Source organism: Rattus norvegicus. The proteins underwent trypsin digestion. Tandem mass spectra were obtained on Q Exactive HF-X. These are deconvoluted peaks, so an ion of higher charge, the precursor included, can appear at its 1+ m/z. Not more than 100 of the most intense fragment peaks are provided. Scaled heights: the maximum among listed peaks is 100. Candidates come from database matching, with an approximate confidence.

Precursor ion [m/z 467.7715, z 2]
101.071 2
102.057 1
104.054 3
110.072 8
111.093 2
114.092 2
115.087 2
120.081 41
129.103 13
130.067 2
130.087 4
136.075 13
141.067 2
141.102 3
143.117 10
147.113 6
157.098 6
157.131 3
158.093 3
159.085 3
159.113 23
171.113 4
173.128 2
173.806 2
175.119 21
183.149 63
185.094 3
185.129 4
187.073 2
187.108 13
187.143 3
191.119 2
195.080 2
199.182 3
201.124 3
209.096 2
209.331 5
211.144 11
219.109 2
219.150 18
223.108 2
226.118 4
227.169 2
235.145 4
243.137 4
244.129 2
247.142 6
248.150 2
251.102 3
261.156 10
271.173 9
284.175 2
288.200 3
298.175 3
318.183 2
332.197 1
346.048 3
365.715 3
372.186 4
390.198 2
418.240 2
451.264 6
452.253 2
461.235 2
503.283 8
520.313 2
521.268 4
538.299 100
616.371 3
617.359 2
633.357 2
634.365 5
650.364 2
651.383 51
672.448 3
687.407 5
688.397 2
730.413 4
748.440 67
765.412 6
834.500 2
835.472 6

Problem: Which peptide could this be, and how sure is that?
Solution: {"VSPISYLR": 0.99}

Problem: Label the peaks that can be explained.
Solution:
y1 +R: 175.119
y2 +L: 288.200
y3 +Y: 451.264
y4 +S: 538.299
y5 +I: 651.383
y6 +P: 748.440
y7 +S: 835.472
y7++: 418.240
b2 +VS: 187.108
y1-NH3: 158.093
y2-NH3: 271.173
y4-NH3: 521.268
y5-NH3: 634.365
y6-H2O: 730.413
y6-H2O++: 365.715
a2: 159.113
SP-CO internal: 157.098
IS-CO internal: 173.128
PI-CO internal: 183.149
SP internal: 185.094
IS internal: 201.124
PI internal: 211.144
SY-CO internal: 223.108
SY internal: 251.102
SPI internal: 298.175
Imm-Y: 136.075

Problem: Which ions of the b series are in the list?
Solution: b2.